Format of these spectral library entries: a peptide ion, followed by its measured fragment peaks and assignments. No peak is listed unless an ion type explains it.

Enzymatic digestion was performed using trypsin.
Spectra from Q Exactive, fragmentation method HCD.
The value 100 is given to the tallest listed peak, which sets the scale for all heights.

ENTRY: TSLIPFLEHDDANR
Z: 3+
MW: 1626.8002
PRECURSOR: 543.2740
    Peak m/z     Int. [%]          ion
     120.081           12   F immonium
     158.092            1        y1-17
     161.092           19           a2
     171.077            6        b2-18
     173.128            4   int. SL-28
     175.119            8           y1
     183.149           13   int. IP-28
     189.087           16           b2
     199.180           11   int. LI-28
     201.123            7      int. SL
     211.144            7      int. IP
     215.139            4   int. LE-28
     217.133           21   int. PF-28
     227.175            4      int. LI
     243.133            1      int. LE
     245.128           25      int. PF
     284.160           45        b3-18
     296.197            3  int. SLI-18
     302.170           16           b3
     314.206            1     int. SLI
     358.212           10     int. IPF
     360.198            9           y3
     364.159            7       y6(2+)
     387.263            4           a4
     415.253            1           b4
     419.675            3    y7-18(2+)
     428.679            4       y7(2+)
     475.226            8           y4
     485.222           15       y8(2+)
     487.254            6    int. PFLE
     558.756           16       y9(2+)
     590.250           11           y5
     598.280            3   y10-18(2+)
     598.773            5   y10-17(2+)
     607.283          100      y10(2+)
     624.315            4   int. PFLEH
     663.825            8      y11(2+)
     664.325           11  y11(2+) M+1
     727.310           23           y6
     739.339            2  int. PFLEHD
     838.341            1        y7-18
     856.351           21           y7
     969.436           18           y8
    1116.506            7           y9
    1213.559            9          y10
Match probability: 0.99